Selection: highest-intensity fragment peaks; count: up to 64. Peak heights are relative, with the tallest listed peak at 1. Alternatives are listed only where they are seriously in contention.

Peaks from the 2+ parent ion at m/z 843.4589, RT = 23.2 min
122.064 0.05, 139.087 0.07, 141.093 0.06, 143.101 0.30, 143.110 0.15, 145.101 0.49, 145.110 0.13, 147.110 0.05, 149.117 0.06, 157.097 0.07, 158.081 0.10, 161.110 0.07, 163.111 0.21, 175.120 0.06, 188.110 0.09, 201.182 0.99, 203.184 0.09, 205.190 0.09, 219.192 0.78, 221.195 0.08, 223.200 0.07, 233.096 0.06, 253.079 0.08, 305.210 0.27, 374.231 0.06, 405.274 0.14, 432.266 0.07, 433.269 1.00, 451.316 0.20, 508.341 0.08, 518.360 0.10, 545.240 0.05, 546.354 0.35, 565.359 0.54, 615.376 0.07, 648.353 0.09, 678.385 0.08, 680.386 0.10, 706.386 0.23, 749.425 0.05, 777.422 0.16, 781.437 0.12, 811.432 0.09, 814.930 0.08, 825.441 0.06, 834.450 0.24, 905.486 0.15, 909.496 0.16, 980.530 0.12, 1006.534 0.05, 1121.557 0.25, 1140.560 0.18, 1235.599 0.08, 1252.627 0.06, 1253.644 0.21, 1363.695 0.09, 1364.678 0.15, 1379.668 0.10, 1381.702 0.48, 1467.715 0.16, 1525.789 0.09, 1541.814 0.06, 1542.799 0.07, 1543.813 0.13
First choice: (itraq8)-QLC(cam)AGATDGGK(itraq8)
How sure: firm, 99%
Elemental formula: C56[13C]14H120N20[15N]2O23S; Calculated mass: 1684.9028 Da; Explained intensity: 44%; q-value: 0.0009; Measured neutral mass: 1684.903 Da; Order not fixed by the main ion series: none
Ion assignments: cleaved tag 305.21 | a1 405.27 | b1 433.27 | y1 451.32 | y2 508.34 | a2 518.36 | b2 546.35 | y3 565.36 | a3 678.39 | y4 680.39 | b3 706.39 | a4 749.43 | b4 777.42 | y5 781.44 | b5 834.45 | b6 905.49 | y7 909.50 | y8 980.53 | b7 1006.53 | b8 1121.56 | y9 1140.56 | b10 1235.60 | y10 1253.64

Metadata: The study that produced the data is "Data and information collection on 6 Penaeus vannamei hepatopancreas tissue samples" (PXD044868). The sample was obtained from Penaeus vannamei. Sample conditions: material: hepatopancreas; treatment: white spot syndrome virus infection; time: 12 h post infection. The sample was digested using trypsin. What were the spectra measured on? Q Exactive HF.